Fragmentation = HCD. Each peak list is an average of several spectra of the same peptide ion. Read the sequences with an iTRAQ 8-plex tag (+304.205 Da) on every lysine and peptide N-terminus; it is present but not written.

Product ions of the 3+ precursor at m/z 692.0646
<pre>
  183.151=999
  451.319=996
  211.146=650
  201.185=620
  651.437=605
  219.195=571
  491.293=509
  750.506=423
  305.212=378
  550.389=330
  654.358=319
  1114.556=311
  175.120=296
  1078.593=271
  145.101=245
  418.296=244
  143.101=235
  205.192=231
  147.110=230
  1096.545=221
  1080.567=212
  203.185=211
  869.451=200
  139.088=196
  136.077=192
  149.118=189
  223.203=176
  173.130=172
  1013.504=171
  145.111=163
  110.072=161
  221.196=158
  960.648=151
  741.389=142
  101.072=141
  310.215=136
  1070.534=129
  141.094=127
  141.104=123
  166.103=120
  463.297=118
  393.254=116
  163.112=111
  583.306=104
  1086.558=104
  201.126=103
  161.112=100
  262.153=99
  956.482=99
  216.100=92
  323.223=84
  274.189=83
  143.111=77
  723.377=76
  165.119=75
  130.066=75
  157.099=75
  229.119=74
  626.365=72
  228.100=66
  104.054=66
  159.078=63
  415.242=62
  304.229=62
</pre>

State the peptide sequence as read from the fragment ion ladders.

The precursor has m/z 692.0646 and charge 3+, which gives a neutral mass of 2073.172 Da.

y series, C-terminal end first, starting from the mass of water plus a proton (19.018):
y1 451.319: +432.301 = K(+304.21)
y2 550.389: +99.070 = V
y3 651.437: +101.048 = T
y4 750.506: +99.069 = V
y6 960.648: +210.142 = possibly L/I + P
Last y ion to MH+: 1113.53 = an unread stretch

b ladder, read from the N-terminal end, beginning with a proton (1.007):
b1 491.293: +490.286 = W with the terminal +304.21
b2 654.358: +163.065 = Y
b3 741.389: +87.031 = S
b4 869.451: +128.062 = Q
b5 956.482: +87.031 = S
b6 1013.504: +57.022 = G
b7 1114.556: +101.052 = T

From these steps alone: WYSQSGT[210.142 Da]VTVK.

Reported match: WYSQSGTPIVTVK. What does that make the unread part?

210.142 = PI (calculated 210.137)
Calculated mass 2073.172 Da; observed 2073.172 Da.

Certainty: 99%
Peak assignments: 451.319 = y1, 651.437 = y3, 491.293 = b1, 750.506 = y4, 305.212 = cleaved tag, 550.389 = y2, 654.358 = b2, 1114.556 = b7, 1096.545 = b7-H2O, 869.451 = b4, 136.077 = Y immonium, 1013.504 = b6, 960.648 = y6, 741.389 = b3, 101.072 = Q immonium, 310.215 = PIV internal, 463.297 = a1, 1086.558 = a7, 956.482 = b5, 723.377 = b3-H2O, 626.365 = a2